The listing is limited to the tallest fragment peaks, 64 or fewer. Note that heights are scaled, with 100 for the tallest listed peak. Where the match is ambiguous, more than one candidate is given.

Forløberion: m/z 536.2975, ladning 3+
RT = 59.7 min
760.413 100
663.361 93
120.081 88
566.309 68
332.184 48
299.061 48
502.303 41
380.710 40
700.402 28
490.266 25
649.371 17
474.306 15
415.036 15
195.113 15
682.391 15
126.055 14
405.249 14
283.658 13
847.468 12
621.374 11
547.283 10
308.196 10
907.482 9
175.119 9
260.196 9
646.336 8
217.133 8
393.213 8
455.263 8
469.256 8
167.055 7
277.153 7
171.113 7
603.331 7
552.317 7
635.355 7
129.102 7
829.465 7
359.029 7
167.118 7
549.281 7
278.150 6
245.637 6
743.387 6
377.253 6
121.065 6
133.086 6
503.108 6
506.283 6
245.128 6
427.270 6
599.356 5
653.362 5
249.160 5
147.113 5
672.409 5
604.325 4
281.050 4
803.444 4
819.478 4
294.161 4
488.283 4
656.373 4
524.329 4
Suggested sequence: TPPPPPLFPPPFFR (99%)
Modifications: none | Monoisotopic mass: 1605.8708 Da | Intensity explained: 75% | Backbone bonds with an ion: 8 of 13 | Protein match: Acetylcholinesterase collagenic tail peptide (COLQ, Q9Y215) | Position in protein: 55-68 | Organism: Homo sapiens
Peak annotations:
760.413 100 [y6+]
663.361 93 [y5+]
120.081 88 [immonium F]
566.309 68 [y4+]
332.184 48 [y5++]
299.061 48 [unassigned]
502.303 41 [internal-PPPPL]
380.710 40 [y6++]
700.402 28 [b7+]
490.266 25 [b5+]
649.371 17 [internal-PPPPLF]
474.306 15 [unassigned]
415.036 15 [unassigned]
195.113 15 [internal-PP]
682.391 15 [b7-H2O+]
126.055 14 [unassigned]
405.249 14 [internal-PPPL]
283.658 13 [y4++]
847.468 12 [b8+]
621.374 11 [unassigned]
547.283 10 [unassigned]
308.196 10 [internal-PPL]
907.482 9 [y7+]
175.119 9 [y1+]
260.196 9 [unassigned]
646.336 8 [y5-NH3+]
217.133 8 [internal-FP-CO]
393.213 8 [b4+]
455.263 8 [internal-PPLF]
469.256 8 [y3+]
167.055 7 [unassigned]
277.153 7 [unassigned]
171.113 7 [a2+]
603.331 7 [unassigned]
552.317 7 [internal-PPPLF]
635.355 7 [unassigned]
129.102 7 [unassigned]
829.465 7 [b8-H2O+]
359.029 7 [unassigned]
167.118 7 [internal-PP-CO]
549.281 7 [y4-NH3+]
278.150 6 [b3-H2O+]
245.637 6 [unassigned]
743.387 6 [y6-NH3+]
377.253 6 [unassigned]
121.065 6 [unassigned]
133.086 6 [unassigned]
503.108 6 [unassigned]
506.283 6 [unassigned]
245.128 6 [internal-FP]
427.270 6 [unassigned]
599.356 5 [internal-PPPPPL]
653.362 5 [unassigned]
249.160 5 [unassigned]
147.113 5 [unassigned]
672.409 5 [a7+]
604.325 4 [unassigned]
281.050 4 [unassigned]
803.444 4 [unassigned]
819.478 4 [a8+]
294.161 4 [unassigned]
488.283 4 [unassigned]
656.373 4 [unassigned]
524.329 4 [unassigned]

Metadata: Sample origin: Homo sapiens. The experiment used HCD for fragmentation.